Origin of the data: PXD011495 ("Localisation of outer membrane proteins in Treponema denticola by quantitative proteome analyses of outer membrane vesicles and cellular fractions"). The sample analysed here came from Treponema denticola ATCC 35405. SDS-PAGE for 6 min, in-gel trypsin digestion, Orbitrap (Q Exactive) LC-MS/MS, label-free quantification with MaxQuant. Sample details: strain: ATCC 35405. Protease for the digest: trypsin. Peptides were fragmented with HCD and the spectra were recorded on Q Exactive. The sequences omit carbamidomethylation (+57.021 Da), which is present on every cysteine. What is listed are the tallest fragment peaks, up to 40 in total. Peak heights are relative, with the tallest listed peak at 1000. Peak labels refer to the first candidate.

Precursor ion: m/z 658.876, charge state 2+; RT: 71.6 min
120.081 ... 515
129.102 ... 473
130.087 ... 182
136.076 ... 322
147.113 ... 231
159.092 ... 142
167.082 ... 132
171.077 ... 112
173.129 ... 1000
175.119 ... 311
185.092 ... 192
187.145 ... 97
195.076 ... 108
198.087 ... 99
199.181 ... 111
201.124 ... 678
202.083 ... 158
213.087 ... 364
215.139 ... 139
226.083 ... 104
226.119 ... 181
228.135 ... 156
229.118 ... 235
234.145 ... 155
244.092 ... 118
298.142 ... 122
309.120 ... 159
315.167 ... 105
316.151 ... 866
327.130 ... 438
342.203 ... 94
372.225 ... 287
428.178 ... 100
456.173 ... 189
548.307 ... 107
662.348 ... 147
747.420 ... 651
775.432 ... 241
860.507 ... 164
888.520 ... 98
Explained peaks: 147.113 [y1 +K]; 234.145 [y2 +S]; 548.307 [y5 +SNI]; 662.348 [y6 +N]; 775.432 [y7 +L]; 888.520 [y8 +I]; 201.124 [b2 +SL]; 316.151 [b3 +D]; 129.102 [y1-18]; 130.087 [y1-17]; 298.142 [b3-18]; 173.129 [a2]; 315.167 [internal LNS]; 342.203 [internal LDL]
Top hit: SLDLILNSNISK (prob. 0.99)
PTMs: none; Formula: C57H101N15O20; Monoisotopic mass: 1315.7347 Da; Share of listed intensity explained: 45%; Bonds covered: 8 of 11; Taxon: Treponema denticola